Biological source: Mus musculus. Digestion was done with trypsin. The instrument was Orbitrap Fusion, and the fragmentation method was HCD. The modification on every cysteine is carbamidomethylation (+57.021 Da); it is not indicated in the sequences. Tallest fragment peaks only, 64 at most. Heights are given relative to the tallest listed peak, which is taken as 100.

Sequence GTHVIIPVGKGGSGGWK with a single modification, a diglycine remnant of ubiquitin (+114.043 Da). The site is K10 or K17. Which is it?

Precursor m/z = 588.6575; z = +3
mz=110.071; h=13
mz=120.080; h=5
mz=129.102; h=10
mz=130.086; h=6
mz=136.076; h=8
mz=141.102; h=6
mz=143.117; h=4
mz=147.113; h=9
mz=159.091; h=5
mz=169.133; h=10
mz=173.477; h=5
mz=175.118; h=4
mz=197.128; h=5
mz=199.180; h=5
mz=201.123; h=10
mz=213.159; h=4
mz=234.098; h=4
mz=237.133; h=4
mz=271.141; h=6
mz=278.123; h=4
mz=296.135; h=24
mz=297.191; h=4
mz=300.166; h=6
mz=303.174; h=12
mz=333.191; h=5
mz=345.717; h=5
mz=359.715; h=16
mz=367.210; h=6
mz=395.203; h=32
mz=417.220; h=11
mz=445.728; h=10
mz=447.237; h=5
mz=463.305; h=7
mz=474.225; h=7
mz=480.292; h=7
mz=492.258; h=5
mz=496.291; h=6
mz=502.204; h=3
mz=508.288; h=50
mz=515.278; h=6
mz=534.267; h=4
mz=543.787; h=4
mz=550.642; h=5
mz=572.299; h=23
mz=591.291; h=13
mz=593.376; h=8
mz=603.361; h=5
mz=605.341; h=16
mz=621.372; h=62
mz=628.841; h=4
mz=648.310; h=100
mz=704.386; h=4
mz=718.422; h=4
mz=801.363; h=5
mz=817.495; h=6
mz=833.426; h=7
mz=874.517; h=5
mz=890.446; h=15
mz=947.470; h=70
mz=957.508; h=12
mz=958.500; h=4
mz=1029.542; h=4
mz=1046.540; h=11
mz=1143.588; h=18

Agreement with y1+ at 147.113, y2+ at 333.191 and y6+ at 591.291 is found for K10 but not for K17. The site turns out to be K10: GTHVIIPVGK[+114.0429]GGSGGWK.

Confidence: 99%
Labelled peaks: y1+ (147.11); y2+ (333.19); y4+ (447.24); y5+ (534.27); y6+ (591.29); y7+ (648.31); y8+ (890.45); y8++ (445.73); y9+ (947.47); y10+ (1046.54); y11+ (1143.59); y11++ (572.30); y12++ (628.84); b3+ (296.14); b4+ (395.20); b5+ (508.29); b6+ (621.37); b7+ (718.42); b7++ (359.72); b8+ (817.50); b9+ (874.52); y1-H2O+ (129.10); y1-NH3+ (130.09); b3-H2O+ (278.12); b6-H2O+ (603.36); a4+ (367.21); a5+ (480.29); a6+ (593.38); int PV-CO (169.13); int PV (197.13); int VI (213.16); int HV (237.13); int GK[+114.0429] (300.17); int HVII (463.31); int PVGK[+114.0429] (496.29); imm. H (110.07); imm. W (159.09)